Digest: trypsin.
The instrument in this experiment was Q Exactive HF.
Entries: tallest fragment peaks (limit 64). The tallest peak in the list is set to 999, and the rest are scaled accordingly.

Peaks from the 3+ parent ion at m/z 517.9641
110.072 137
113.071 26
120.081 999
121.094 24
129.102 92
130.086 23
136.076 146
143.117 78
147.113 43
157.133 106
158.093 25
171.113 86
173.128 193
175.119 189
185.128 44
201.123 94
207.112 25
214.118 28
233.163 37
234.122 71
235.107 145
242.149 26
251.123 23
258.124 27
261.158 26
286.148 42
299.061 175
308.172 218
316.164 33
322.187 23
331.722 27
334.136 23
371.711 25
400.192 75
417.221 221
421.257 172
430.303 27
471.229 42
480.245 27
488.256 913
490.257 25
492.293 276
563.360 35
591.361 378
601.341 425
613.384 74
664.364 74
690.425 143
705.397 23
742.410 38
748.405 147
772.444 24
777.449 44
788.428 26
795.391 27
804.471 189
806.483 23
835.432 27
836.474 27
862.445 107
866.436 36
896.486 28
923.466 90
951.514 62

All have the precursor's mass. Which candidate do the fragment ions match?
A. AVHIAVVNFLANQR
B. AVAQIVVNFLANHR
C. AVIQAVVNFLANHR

The peptide is AVHIAVVNFLANQR (A). How many b and y ions does each candidate match? 13 for A, 3 for B and 2 for C.

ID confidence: 99%
Ion assignments: 120.081 = F immonium | 488.256 = y4 | 601.341 = y5 | 591.361 = b6 | 492.293 = b5 | 417.221 = y3 | 308.172 = b3 | 804.471 = b8 | 175.119 = y1 | 421.257 = b4 | 748.405 = y6 | 690.425 = b7 | 110.072 = H immonium | 862.445 = y7 | 157.133 = internal IA-CO | 171.113 = b2 | 143.117 = a2 | 400.192 = y3-NH3 | 185.128 = internal IA | 286.148 = y2-NH3 | 471.229 = y4-NH3 | 233.163 = internal FL-CO | 214.118 = internal VN | 261.158 = internal FL | 158.093 = y1-NH3 | 322.187 = internal HIA